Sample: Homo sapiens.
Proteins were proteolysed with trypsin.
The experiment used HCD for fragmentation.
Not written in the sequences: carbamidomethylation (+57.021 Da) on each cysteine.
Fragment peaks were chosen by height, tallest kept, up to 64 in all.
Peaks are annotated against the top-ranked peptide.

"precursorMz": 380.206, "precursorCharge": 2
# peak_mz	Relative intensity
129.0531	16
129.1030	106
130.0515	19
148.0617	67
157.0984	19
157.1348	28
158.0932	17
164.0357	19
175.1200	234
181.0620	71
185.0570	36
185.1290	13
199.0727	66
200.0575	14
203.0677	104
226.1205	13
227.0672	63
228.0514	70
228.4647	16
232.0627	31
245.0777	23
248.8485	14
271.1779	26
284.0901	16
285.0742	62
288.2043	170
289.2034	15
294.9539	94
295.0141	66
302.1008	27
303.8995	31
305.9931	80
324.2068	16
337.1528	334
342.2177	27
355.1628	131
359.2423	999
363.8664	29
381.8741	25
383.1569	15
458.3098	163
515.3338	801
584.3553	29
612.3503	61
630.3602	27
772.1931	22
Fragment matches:
int GV-CO	129.10
int GV	157.10
int AL-CO	157.13
y(1)-NH3	158.09
y(1)	175.12
int AL	185.13
b(2)-H2O	227.07
b(2)-NH3	228.05
b(2)	245.08
y(2)-NH3	271.18
b(3)-H2O	284.09
b(3)-NH3	285.07
y(2)	288.20
b(3)	302.10
y(3)-NH3	342.22
y(3)	359.24
b(4)-H2O	383.16
y(4)	458.31
y(5)	515.33
y(6)	630.36
Rank 1: EN[Deamidated]GVALR
P(correct): 60%
Other candidates: EDGVALR (35%)
Different peptides fit this precursor.
Neutral mass: 758.397 Da